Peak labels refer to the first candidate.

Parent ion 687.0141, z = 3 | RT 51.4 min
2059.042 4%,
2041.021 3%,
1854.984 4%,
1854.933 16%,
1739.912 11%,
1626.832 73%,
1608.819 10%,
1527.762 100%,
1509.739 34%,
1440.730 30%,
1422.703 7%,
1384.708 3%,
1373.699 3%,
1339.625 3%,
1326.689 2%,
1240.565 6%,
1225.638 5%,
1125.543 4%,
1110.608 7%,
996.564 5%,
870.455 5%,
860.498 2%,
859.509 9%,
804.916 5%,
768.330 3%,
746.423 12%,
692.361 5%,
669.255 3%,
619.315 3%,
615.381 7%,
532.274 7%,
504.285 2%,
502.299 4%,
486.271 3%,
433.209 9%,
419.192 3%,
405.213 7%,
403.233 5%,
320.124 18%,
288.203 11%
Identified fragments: 288.20 y2, 403.23 y3, 502.30 y4, 615.38 y5, 746.42 y6, 859.51 y7, 996.56 y8, 1110.61 y9, 1225.64 y10, 1326.69 y11, 692.36 y12^2+, 1440.73 y13, 1527.76 y14, 1626.83 y15, 1739.91 y16, 870.46 y16^2+, 1854.93 y17, 320.12 b3, 433.21 b4, 532.27 b5, 619.32 b6, 1422.70 y13-H2O, 1509.74 y14-H2O, 1608.82 y15-H2O, 804.92 y15-H2O^2+, 405.21 a4, 504.29 a5, 2059.04 precursor
Candidate peptides:
  GFDIVSGGTDNHLMLVDLR [99%]
Formula: C89H143N25O29S
Calculated mass: 2058.0204 Da
Error: +0.0 ppm
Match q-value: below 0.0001
From protein: Serine hydroxymethyltransferase (glyA, A0A3M7TFI4)
Position in protein: 309-327
Species: Chryseobacterium nematophagum

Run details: Species sampled: Chryseobacterium nematophagum. Sample details: material: culture supernatant (secreted proteins); time: overnight culture; extract: TCA precipitation. Proteins were digested with trypsin. Data were collected on timsTOF HT.